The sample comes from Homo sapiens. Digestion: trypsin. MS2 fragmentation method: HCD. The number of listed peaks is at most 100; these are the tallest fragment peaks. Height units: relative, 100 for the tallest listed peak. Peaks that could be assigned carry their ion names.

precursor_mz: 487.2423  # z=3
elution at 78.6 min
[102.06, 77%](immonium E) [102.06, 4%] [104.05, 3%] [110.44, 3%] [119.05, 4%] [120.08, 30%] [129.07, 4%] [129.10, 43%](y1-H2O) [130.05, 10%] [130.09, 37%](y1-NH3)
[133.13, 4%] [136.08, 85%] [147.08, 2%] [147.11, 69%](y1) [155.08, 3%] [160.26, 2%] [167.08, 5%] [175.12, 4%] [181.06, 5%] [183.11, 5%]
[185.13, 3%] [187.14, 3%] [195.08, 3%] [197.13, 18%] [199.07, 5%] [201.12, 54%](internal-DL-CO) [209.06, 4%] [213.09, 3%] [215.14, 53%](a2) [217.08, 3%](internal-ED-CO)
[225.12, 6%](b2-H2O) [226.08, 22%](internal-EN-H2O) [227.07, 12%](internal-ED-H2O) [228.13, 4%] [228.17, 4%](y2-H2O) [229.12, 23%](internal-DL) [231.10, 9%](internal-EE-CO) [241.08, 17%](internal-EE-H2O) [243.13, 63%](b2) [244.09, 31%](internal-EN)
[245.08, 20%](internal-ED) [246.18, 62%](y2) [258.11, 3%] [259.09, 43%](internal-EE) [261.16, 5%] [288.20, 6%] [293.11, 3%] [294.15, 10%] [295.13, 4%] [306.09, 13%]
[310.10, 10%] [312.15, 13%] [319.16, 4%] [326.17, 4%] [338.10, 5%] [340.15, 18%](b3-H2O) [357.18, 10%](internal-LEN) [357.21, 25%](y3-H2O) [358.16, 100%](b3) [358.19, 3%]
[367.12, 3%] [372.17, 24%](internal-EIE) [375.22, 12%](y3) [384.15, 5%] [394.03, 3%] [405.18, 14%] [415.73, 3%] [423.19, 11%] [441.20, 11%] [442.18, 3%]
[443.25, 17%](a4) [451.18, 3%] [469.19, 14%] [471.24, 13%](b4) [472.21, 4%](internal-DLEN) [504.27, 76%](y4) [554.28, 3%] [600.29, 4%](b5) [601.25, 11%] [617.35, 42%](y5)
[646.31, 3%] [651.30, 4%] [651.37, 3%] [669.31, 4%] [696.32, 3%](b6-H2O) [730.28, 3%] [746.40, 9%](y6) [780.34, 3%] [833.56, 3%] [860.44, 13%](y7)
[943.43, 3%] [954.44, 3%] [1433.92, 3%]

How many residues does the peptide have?
12 residues long.

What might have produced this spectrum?
IEDLENEIEEVK [secure, 99%]

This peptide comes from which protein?
Centromere protein H (CENPH, Q9H3R5), residues 82 to 93.

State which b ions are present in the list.
b2, b3, b4 and b5.

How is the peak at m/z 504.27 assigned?
m/z 504.27, ion y4, the last 4 residues (EEVK), charge 1+.

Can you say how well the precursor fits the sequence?
m/z calculated: 487.2436. Resulting error: -2.7 ppm.